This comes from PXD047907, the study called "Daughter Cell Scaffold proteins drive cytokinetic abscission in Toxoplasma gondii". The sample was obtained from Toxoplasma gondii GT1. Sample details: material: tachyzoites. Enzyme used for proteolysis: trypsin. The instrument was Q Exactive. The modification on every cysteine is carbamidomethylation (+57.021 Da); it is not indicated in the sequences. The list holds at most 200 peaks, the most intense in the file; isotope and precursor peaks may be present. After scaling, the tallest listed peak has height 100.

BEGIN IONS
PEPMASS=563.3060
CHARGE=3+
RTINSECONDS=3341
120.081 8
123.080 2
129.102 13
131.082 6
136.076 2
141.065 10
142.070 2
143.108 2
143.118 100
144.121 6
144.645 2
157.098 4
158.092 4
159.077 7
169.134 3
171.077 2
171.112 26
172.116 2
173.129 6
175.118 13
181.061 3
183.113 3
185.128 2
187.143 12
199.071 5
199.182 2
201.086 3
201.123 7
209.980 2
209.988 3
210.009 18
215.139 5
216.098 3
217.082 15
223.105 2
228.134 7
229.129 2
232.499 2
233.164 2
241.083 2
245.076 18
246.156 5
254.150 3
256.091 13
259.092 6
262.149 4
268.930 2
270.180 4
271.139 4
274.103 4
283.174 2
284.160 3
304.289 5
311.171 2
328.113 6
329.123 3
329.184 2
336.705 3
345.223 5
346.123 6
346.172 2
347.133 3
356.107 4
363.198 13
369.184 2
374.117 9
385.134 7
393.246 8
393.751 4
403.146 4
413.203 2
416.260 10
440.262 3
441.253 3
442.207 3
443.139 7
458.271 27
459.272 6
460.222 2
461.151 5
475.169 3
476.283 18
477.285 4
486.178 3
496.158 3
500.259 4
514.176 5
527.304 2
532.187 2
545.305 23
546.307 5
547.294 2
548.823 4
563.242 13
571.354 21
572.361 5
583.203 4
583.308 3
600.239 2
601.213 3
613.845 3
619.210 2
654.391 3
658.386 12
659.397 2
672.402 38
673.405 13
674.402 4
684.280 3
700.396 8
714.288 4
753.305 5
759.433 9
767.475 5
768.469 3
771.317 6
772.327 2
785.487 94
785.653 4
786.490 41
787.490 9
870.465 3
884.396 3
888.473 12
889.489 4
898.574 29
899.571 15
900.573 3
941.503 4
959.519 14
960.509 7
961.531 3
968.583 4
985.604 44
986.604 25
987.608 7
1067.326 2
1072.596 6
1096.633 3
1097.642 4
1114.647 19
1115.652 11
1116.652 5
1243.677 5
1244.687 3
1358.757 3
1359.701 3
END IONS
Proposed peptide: GVISAGMIAETLEAVAR
Estimated probability: 0.90
PTMs: none
Stretches of unproven order: G1-V2, S4-M7
Assigned peaks: 129.10 a2, 157.10 b2, 158.09 y1-17, 175.12 y1, 229.13 y2-17, 246.16 y2, 270.18 b3, 345.22 y3, 416.26 y4, 545.31 y5, 546.31 y5 iso1, 658.39 y6, 759.43 y7, 870.47 y8-18, 888.47 y8, 941.50 y9-18, 959.52 y9, 1072.60 y10